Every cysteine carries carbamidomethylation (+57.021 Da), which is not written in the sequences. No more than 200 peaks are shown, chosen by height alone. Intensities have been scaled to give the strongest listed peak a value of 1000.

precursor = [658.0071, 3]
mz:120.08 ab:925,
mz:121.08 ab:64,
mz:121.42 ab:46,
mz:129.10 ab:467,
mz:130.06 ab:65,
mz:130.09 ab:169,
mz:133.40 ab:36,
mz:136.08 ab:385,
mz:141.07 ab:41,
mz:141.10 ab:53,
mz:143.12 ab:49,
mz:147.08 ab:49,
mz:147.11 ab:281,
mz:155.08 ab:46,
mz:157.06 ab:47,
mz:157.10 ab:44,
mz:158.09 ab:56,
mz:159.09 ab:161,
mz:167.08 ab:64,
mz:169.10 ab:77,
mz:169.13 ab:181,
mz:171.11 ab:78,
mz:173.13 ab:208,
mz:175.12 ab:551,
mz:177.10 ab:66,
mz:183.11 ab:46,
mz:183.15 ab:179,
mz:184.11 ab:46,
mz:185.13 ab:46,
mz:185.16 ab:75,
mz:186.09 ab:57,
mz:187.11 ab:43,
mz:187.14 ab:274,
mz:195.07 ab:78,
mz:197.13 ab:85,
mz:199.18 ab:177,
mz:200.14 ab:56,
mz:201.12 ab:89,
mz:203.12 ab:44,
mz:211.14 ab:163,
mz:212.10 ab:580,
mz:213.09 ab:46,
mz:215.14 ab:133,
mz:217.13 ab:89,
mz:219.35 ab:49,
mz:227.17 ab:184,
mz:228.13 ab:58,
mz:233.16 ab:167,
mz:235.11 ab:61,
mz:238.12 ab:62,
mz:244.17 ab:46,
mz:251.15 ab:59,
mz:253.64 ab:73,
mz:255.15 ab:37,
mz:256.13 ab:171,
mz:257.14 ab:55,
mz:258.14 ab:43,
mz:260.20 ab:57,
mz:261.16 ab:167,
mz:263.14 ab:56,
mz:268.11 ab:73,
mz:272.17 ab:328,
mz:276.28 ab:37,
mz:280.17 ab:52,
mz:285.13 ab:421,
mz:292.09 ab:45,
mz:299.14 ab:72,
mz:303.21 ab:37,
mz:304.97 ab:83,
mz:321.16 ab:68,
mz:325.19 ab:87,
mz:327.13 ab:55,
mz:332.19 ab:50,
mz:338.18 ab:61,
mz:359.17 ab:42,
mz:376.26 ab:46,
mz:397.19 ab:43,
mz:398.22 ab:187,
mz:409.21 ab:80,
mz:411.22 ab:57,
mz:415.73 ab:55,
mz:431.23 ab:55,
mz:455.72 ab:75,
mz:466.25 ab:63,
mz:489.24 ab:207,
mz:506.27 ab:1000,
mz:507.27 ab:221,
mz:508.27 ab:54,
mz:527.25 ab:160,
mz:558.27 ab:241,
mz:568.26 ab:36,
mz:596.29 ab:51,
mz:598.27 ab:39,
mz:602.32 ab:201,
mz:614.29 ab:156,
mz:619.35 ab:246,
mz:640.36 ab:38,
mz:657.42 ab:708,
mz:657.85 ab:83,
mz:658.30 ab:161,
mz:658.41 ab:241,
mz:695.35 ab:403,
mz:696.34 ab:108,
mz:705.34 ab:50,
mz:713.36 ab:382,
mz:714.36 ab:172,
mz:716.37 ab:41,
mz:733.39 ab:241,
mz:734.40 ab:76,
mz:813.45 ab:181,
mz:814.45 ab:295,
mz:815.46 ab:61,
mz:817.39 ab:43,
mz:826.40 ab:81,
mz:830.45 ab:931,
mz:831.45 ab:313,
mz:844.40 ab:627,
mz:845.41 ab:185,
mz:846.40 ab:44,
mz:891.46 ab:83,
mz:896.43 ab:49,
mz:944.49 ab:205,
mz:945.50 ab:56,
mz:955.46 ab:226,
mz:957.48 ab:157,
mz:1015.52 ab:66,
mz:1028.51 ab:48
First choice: FHLESVMIANPNIPAYR
How sure: 0.99
Mods: none
Precursor error: -2.1 ppm
Matched intensity: 57%
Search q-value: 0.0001
Species: Mus musculus
Observed mass: 1970.999 Da
Order taken from the database: F1-H2
Peak labels: F immonium = 120.08; F immonium 13C = 121.08; Y immonium = 136.08; int. PA-CO = 141.10; y1-NH3 = 158.09; int. PA = 169.10; y1 = 175.12; int. IP-CO = 183.15; int. NP-CO = 184.11; int. IA = 185.13; int. AN = 186.09; int. SV = 187.11; int. NI-CO = 200.14; int. IP = 211.14; int. NP = 212.10; int. NI = 228.13; int. AY = 235.11; int. HL = 251.15; y4²⁺ = 253.64; a2 = 257.14; b2 = 285.13; y2-NH3 = 321.16; int. PNI = 325.19; y2 = 338.18; b3 = 398.22; y3 = 409.21; y7²⁺ = 415.73; int. SVMI = 431.23; y4-NH3 = 489.24; y4 = 506.27; y4 13C = 507.27; y4 13C2 = 508.27; b4 = 527.25; b5-H2O = 596.29; y5-NH3 = 602.32; b5 = 614.29; y5 = 619.35; b6-H2O = 695.35; b6 = 713.36; b6 13C = 714.36; y6-NH3 = 716.37; y6 = 733.39; y6 13C = 734.40; b7-H2O = 826.40; y7 = 830.45; y7 13C = 831.45; b7 = 844.40; b7 13C = 845.41; y8 = 944.49; b8 = 957.48; y9 = 1015.52; b9 = 1028.51

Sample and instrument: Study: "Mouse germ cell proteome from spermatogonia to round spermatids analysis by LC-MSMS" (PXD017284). Material from Mus musculus was analysed. The enzyme used for digestion was trypsin. The instrument was Q Exactive HF, and the fragmentation method was HCD.